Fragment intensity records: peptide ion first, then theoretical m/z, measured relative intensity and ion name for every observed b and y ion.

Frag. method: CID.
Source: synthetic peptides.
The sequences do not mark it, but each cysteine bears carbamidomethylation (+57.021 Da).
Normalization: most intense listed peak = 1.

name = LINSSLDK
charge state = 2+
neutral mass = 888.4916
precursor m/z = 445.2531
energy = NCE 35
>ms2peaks
147.113   0.01 = y1
227.175   0.22 = b2
262.140   0.02 = y2
275.148   0.01 = y5^2
332.169   0.01 = y6^2
341.218   0.04 = b3
375.224   0.02 = y3
388.711   0.01 = y7^2
428.250   0.02 = b4
462.256   0.02 = y4
515.282   0.01 = b5
549.288   0.07 = y5
628.366   0.01 = b6
663.331   1.00 = y6
743.393   0.02 = b7
776.415   0.03 = y7
//

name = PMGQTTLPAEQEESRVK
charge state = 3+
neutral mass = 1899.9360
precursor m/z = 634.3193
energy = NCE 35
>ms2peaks
229.101   0.04 = b2
245.161   0.01 = y4^2
246.181   0.01 = y2
286.122   0.02 = b3
309.682   0.01 = y5^2
374.203   0.01 = y6^2
402.282   0.03 = y3
414.181   0.03 = b4
438.233   0.03 = y7^2
489.314   0.05 = y4
502.754   0.02 = y8^2
515.228   0.02 = b5
538.273   0.02 = y9^2
586.799   0.18 = y10^2
616.276   0.42 = b6
618.357   0.06 = y5
643.341   0.02 = y11^2
693.865   0.10 = y12^2
729.360   0.05 = b7
744.389   0.20 = y13^2
747.400   0.04 = y6
808.418   0.04 = y14^2
828.388   0.13 = b15^2
836.929   1.00 = y15^2
875.458   0.04 = y7
877.923   0.04 = b16^2
902.449   0.28 = y16^2
1004.501   0.01 = y8
1026.492   0.01 = b10
1075.538   0.01 = y9
1154.551   0.01 = b11
1172.591   0.07 = y10
1283.594   0.01 = b12
1285.675   0.01 = y11
1412.636   0.01 = b13
1487.770   0.01 = y13
//

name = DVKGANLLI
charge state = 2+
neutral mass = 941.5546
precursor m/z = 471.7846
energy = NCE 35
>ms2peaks
132.102   0.01 = y1
215.103   0.05 = b2
236.132   0.01 = b5^2
245.186   0.11 = y2
293.153   0.01 = b6^2
343.198   0.05 = b3
349.695   0.14 = b7^2
358.270   0.07 = y3
364.737   0.01 = y7^2
400.219   0.02 = b4
406.237   1.00 = b8^2
414.271   0.05 = y8^2
472.313   0.01 = y4
543.350   0.02 = y5
585.299   0.11 = b6
600.372   0.05 = y6
698.383   0.64 = b7
728.466   0.15 = y7
811.467   0.56 = b8
827.535   0.01 = y8
//

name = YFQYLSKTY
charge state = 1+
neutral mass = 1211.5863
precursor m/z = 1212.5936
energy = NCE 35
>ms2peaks
411.224   0.03 = y3
439.198   0.15 = b3
498.256   0.07 = y4
602.261   0.18 = b4
611.340   0.06 = y5
715.345   0.28 = b5
774.403   0.12 = y6
802.377   0.20 = b6
902.462   0.03 = y7
930.472   0.16 = b7
1031.520   1.00 = b8
1049.530   0.03 = y8
//

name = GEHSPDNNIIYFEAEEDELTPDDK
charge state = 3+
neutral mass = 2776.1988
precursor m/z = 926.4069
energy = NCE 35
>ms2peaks
262.140   0.02 = y2
312.125   0.01 = b6^2
324.130   0.01 = b3
369.146   0.01 = b7^2
377.167   0.01 = y3
409.201   0.01 = y7^2
411.162   0.01 = b4
474.219   0.32 = y4
508.215   0.01 = b5
539.252   0.03 = b10^2
575.267   0.17 = y5
595.757   0.01 = y10^2
620.783   0.02 = b11^2
623.242   0.01 = b6
631.275   0.01 = y11^2
688.351   0.05 = y6
694.318   0.02 = b12^2
695.796   0.01 = y12^2
737.285   0.02 = b7
758.839   0.02 = b13^2
769.331   0.03 = y13^2
794.357   0.03 = b14^2
817.394   0.01 = y7
850.862   0.03 = y14^2
851.328   0.08 = b8
858.879   0.06 = b15^2
907.404   0.05 = y15^2
932.421   0.01 = y8
964.412   0.03 = b9
980.913   0.01 = b17^2
1045.435   0.11 = b18^2
1061.463   0.03 = y9
1077.496   0.04 = b10
1101.977   0.31 = b19^2
1135.503   0.02 = y19^2
1152.501   1.00 = b20^2
1184.029   0.02 = y20^2
1190.506   0.06 = y10
1201.027   0.01 = b21^2
1227.545   0.01 = y21^2
1240.559   0.02 = b11
1258.540   0.02 = b22^2
1261.543   0.02 = y11
1316.054   0.03 = b23^2
1360.596   0.01 = y23^2
1387.628   0.01 = b12
1390.586   0.03 = y12
1516.670   0.01 = b13
1537.654   0.01 = y13
1700.717   0.01 = y14
//

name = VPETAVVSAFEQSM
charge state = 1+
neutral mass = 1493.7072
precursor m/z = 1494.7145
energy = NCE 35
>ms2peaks
498.256   0.19 = b5
597.324   0.54 = b6
641.260   0.01 = y5
696.393   0.31 = b7
712.297   0.02 = y6
783.425   0.04 = b8
799.329   0.06 = y7
854.462   0.32 = b9
898.398   0.14 = y8
997.466   0.10 = y9
1001.530   0.39 = b10
1068.503   0.04 = y10
1130.573   0.60 = b11
1169.551   0.05 = y11
1258.631   1.00 = b12
1298.593   0.02 = y12
1345.663   0.48 = b13
1395.646   0.12 = y13
//

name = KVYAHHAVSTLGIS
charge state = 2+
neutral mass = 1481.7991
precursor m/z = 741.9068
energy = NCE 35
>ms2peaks
219.134   0.01 = y2
228.171   0.01 = b2
276.155   0.01 = y3
389.239   0.01 = y4
391.234   0.01 = b3
404.217   0.01 = b7^2
462.271   0.01 = b4
490.287   0.01 = y5
497.267   0.01 = b9^2
511.275   0.01 = y10^2
547.791   0.01 = b10^2
577.319   0.02 = y6
599.330   0.04 = b5
604.333   0.14 = b11^2
628.325   0.01 = y12^2
632.844   0.30 = b12^2
676.388   0.06 = y7
677.859   0.02 = y13^2
689.385   1.00 = b13^2
736.389   0.01 = b6
807.426   0.03 = b7
884.484   0.03 = y9
906.494   0.11 = b8
993.526   0.02 = b9
1021.543   0.02 = y10
1092.580   0.01 = y11
1094.574   0.02 = b10
1207.658   0.01 = b11
1255.643   0.01 = y12
1264.680   0.01 = b12
1354.711   0.01 = y13
//

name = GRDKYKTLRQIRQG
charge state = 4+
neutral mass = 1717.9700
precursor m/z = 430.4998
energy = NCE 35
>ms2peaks
153.089   0.01 = b4^3
165.082   0.01 = b3^2
180.603   0.01 = y3^2
204.098   0.01 = y2
214.130   0.03 = b2
229.130   0.03 = b4^2
237.145   0.01 = y4^2
250.142   0.01 = b6^3
253.152   0.01 = y6^3
283.824   0.03 = b7^3
301.174   0.02 = y5^2
310.661   0.12 = b5^2
321.519   0.01 = b8^3
324.530   0.02 = y8^3
329.157   0.36 = b3
360.199   0.09 = y3
373.552   0.15 = b9^3
374.709   0.24 = b6^2
379.225   0.07 = y6^2
416.239   0.28 = b10^3
421.582   1.00 = y10^3
435.767   0.06 = y7^2
453.933   0.01 = b11^3
457.252   0.14 = b4
464.281   0.58 = y11^3
473.283   0.03 = y4
481.775   0.04 = b8^2
486.291   0.85 = y8^2
502.623   0.06 = y12^3
505.967   0.07 = b12^3
548.653   0.01 = b13^3
550.338   0.61 = y9^2
554.657   0.01 = y13^3
559.825   0.07 = b9^2
601.342   0.06 = y5
620.315   0.06 = b5
623.854   0.02 = b10^2
631.870   0.18 = y10^2
680.396   0.01 = b11^2
748.410   0.01 = b6
753.431   0.01 = y12^2
757.443   0.01 = y6
831.482   0.01 = y13^2
//

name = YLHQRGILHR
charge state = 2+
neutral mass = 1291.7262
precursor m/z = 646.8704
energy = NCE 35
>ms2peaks
277.155   0.04 = b2
298.187   0.01 = y5^2
312.178   0.11 = y2
376.238   0.02 = y6^2
378.201   0.02 = b6^2
414.214   0.15 = b3
425.262   0.13 = y3
434.743   0.02 = b7^2
440.267   0.05 = y7^2
491.285   0.10 = b8^2
508.797   0.17 = y8^2
538.346   0.15 = y4
542.272   0.10 = b4
559.815   0.20 = b9^2
565.339   0.11 = y9^2
595.367   0.48 = y5
698.373   0.20 = b5
751.469   0.03 = y6
755.395   0.03 = b6
868.479   0.18 = b7
879.527   0.02 = y7
981.563   0.32 = b8
1016.586   0.03 = y8
1118.622   1.00 = b9
1129.670   0.01 = y9
//

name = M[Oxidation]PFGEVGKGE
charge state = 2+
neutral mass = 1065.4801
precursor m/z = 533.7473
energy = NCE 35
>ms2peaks
148.060   0.01 = y1
205.082   0.16 = y2
245.095   0.27 = b2
245.137   0.27 = y5^2
333.177   0.09 = y3
338.169   0.01 = y7^2
390.198   0.61 = y4
392.164   0.25 = b3
411.703   0.12 = y8^2
431.710   0.06 = b8^2
449.185   0.05 = b4
460.221   0.35 = b9^2
460.230   0.35 = y9^2
489.267   0.52 = y5
578.228   0.18 = b5
618.309   0.18 = y6
675.331   1.00 = y7
677.296   0.28 = b6
734.318   0.17 = b7
822.399   0.70 = y8
862.413   0.19 = b8
919.434   0.21 = b9
919.452   0.21 = y9
//